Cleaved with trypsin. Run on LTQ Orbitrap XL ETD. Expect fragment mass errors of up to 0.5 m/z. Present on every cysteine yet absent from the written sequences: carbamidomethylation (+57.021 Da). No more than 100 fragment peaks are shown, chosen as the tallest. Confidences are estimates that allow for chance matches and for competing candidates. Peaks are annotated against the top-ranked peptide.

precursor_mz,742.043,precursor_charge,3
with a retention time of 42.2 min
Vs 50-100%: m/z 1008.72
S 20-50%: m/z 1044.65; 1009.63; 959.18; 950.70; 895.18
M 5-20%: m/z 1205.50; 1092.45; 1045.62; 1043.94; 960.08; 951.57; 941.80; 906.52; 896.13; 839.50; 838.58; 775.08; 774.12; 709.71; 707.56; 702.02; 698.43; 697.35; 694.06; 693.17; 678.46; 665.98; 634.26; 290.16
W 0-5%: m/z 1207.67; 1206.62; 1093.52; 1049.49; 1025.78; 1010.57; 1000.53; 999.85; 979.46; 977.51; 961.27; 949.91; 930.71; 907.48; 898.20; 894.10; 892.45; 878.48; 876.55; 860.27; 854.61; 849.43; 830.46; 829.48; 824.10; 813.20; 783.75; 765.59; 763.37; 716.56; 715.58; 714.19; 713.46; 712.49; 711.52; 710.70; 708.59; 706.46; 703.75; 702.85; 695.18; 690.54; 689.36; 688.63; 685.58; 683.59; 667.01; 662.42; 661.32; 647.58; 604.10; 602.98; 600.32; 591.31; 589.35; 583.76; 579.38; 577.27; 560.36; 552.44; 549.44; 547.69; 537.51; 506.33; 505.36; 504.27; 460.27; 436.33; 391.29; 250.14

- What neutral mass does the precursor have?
  The neutral mass is 2223.107 Da, from (m/z − 1.00728) × 3.

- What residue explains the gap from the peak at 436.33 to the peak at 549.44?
  A gap of 113.11 fits leucine or isoleucine (L/I), residue mass 113.08.

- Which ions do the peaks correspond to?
  1008.72 [y17²⁺] | 959.18 [y16²⁺] | 895.18 [y15²⁺] | 838.58 [y14²⁺] | 774.12 [y13²⁺] | 665.98 [y11²⁺] | 1043.94 [y18²⁺] | 290.16 [b3-H2O] | 678.46 [b6] | 549.44 [b5] | 436.33 [b4] | 505.36 [y4] | 763.37 [y6]

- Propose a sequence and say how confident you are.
  1. HAVQLESENIALREEMAQR (prob. 99%)